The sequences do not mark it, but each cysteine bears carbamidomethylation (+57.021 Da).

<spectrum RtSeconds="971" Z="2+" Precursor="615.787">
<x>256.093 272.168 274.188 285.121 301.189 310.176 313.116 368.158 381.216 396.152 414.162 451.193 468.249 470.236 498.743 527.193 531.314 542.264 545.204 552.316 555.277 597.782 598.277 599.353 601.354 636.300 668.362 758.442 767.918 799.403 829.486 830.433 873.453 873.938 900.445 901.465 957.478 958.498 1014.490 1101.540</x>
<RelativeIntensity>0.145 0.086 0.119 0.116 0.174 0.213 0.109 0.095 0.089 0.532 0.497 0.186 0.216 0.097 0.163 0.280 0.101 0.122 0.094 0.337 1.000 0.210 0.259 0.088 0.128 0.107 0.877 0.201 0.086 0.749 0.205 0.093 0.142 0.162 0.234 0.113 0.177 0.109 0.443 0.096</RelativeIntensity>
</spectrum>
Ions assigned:
310.176  y2+
381.216  y3+
468.249  y4+
555.277  y5+
668.362  y6+
799.403  y7+
900.445  y8+
957.478  y9+
1014.490  y10+
1101.540  y11+
470.236  y9-H2O++
498.743  y10-H2O++
542.264  y11-H2O++
256.093  b3-H2O+
313.116  b4-H2O+
414.162  b5-H2O+
545.204  b6-H2O+
Ranked matches: {"ESGGTMISSAYK": "almost certain, 99%"}
Elemental formula: C51H83N13O20S | Explained intensity: 58% | Cleavages seen: 10 of 11 | From protein: Stress response protein (MXAN_5827, Q1D059) | Protein's organism: Myxococcus xanthus

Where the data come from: Origin (species): Myxococcus xanthus DK 1622. Experimental condition: strain: DK1622 background; material: cells. Peptides were generated by digestion with trypsin. Which instrument and fragmentation? Orbitrap Exploris 480 and HCD.